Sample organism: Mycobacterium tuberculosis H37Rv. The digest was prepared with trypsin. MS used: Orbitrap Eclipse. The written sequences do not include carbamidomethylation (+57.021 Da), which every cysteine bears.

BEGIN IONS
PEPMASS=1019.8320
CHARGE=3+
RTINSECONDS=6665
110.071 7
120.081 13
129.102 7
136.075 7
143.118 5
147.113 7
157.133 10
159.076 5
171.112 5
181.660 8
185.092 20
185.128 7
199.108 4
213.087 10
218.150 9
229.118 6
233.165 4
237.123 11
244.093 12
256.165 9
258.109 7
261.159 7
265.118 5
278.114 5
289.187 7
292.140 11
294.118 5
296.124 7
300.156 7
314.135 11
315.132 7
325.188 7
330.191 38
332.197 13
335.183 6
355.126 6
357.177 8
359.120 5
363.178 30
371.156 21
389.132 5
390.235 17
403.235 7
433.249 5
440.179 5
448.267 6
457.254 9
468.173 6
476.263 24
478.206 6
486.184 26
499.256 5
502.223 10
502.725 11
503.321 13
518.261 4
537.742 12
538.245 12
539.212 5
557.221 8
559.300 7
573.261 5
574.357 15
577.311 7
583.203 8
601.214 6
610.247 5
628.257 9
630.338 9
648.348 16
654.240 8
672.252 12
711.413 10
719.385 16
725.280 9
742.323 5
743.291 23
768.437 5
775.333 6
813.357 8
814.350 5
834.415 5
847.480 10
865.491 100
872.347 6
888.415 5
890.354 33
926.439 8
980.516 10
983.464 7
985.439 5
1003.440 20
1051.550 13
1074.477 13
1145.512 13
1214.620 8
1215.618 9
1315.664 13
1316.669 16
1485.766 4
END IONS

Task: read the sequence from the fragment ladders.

With a charge of 3+, the precursor at m/z 1019.8320 amounts to 3056.474 Da as a neutral molecule.

y series (read from the C-terminus; start 19.018, water plus a proton):
y1 147.113: +128.095 = K
y2 218.150: +71.037 = A
y3 289.187: +71.037 = A
y4 390.235: +101.048 = T
y5 503.321: +113.086 = L/I
y6 574.357: +71.036 = A
y7 711.413: +137.056 = H
y8 768.437: +57.024 = G
y9 865.491: +97.054 = P
y10 980.516: +115.025 = D
y11 1051.550: +71.034 = A
y12 1214.620: +163.070 = Y
y13 1315.664: +101.044 = T
y15 1485.766: +170.102 = a gap, perhaps A + V, or G + L/I
From the last y ion to the intact peptide (MH+): 1571.72 = an open gap

The b ladder begins at 1.007 (a proton) and is read from the N-terminus:
b2 213.087: +212.080 = a gap, perhaps D + P
b3 314.135: +101.048 = T
b4 371.156: +57.021 = G
b5 486.184: +115.028 = D
b6 601.214: +115.030 = D
b7 672.252: +71.038 = A
b8 743.291: +71.039 = A
b9 890.354: +147.063 = F
b10 1003.440: +113.086 = L/I
b11 1074.477: +71.037 = A
b12 1145.512: +71.035 = A

Given the precursor mass, the b ion at 1145.512 and the y ion at 1485.766 break bonds that are 427.21 apart: an open gap

From these steps alone: [212.080 Da]TGDDAAFLAA[427.21 Da][170.102 Da]TYADPGHALTAAK. Mass does not tell L from I, so L stands for either.

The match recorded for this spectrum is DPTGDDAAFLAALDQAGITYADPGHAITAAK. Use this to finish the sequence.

- DP: calculated 212.080, observed 212.080
- LDQA: calculated 427.207, observed 427.21
- GI: calculated 170.106, observed 170.102
Whole peptide: calculated 3056.473 Da, measured 3056.474.

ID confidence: 85%
Not ruled out: PDTGDDAAFLAALDQAGITYADPGHAITAAK - 15%
Fragment assignments for the leading candidate: 147.113 -> y1, 218.150 -> y2, 289.187 -> y3, 390.235 -> y4, 503.321 -> y5, 574.357 -> y6, 711.413 -> y7, 768.437 -> y8, 865.491 -> y9, 433.249 -> y9(2+), 980.516 -> y10, 1051.550 -> y11, 1214.620 -> y12, 1315.664 -> y13, 1485.766 -> y15, 213.087 -> b2, 314.135 -> b3, 371.156 -> b4, 486.184 -> b5, 601.214 -> b6, 672.252 -> b7, 743.291 -> b8, 890.354 -> b9, 1003.440 -> b10, 1074.477 -> b11, 1145.512 -> b12, 129.102 -> y1-18, 847.480 -> y9-18, 296.124 -> b3-18, 468.173 -> b5-18, 583.203 -> b6-18, 654.240 -> b7-18, 725.280 -> b8-18, 872.347 -> b9-18, 185.092 -> a2, 143.118 -> internal-GI-28, 157.133 -> internal-LA-28, 159.076 -> internal-TG, 171.112 -> internal-GI, 185.128 -> internal-LA, 199.108 -> internal-PT, 229.118 -> internal-LD, 233.165 -> internal-FL-28, 237.123 -> internal-TY-28, 244.093 -> internal-DQ, 256.165 -> internal-LAA, 258.109 -> internal-DAA, 261.159 -> internal-FL, 265.118 -> internal-TY, 292.140 -> internal-PGH, 300.156 -> internal-ALD, 315.132 -> internal-DQA, 332.197 -> internal-AFL, 357.177 -> internal-LDQ, 359.120 -> internal-GDDA, 363.178 -> internal-PGHA, 389.132 -> internal-TGDD, 403.235 -> internal-AAFL, 476.263 -> internal-PGHAI, 557.221 -> internal-PTGDDA, 577.311 -> internal-PGHAIT, 110.071 -> imm H, 120.081 -> imm F, 136.075 -> imm Y, 1215.618 -> y12 iso1, 1316.669 -> y13 iso1